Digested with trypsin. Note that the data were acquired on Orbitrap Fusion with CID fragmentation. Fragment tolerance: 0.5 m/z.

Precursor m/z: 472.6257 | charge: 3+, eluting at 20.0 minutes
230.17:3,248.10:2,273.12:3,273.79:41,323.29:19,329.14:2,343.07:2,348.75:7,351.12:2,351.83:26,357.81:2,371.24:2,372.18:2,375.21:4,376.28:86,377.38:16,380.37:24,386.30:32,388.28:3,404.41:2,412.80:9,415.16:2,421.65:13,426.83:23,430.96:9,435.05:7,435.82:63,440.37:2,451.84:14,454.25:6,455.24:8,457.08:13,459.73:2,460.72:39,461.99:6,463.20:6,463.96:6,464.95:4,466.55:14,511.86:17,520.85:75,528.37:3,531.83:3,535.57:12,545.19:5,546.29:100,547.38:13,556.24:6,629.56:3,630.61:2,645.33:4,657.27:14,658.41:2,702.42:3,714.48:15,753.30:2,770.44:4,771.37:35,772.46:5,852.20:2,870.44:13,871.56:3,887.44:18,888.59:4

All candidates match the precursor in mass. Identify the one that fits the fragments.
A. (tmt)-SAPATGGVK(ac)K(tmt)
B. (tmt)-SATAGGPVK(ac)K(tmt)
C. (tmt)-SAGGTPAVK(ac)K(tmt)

A
Matched b and y ions stand at 17 for A, 11 for B and 9 for C.

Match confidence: 0.99
What each peak is: 273.79 = y2²⁺, 323.29 = y3²⁺, 351.83 = y4²⁺, 357.81 = b6²⁺, 376.28 = y1, 377.38 = y1 isotope, 380.37 = y5²⁺, 386.30 = b7²⁺, 388.28 = b2, 426.83 = b8-H2O²⁺, 430.96 = y6²⁺, 435.82 = b8²⁺, 511.86 = b9-H2O²⁺, 520.85 = b9²⁺, 546.29 = y2, 547.38 = y2 isotope, 556.24 = b4, 645.33 = y3, 657.27 = b5, 658.41 = b5 isotope, 702.42 = y4, 714.48 = b6, 771.37 = b7, 772.46 = b7 isotope, 870.44 = b8, 871.56 = b8 isotope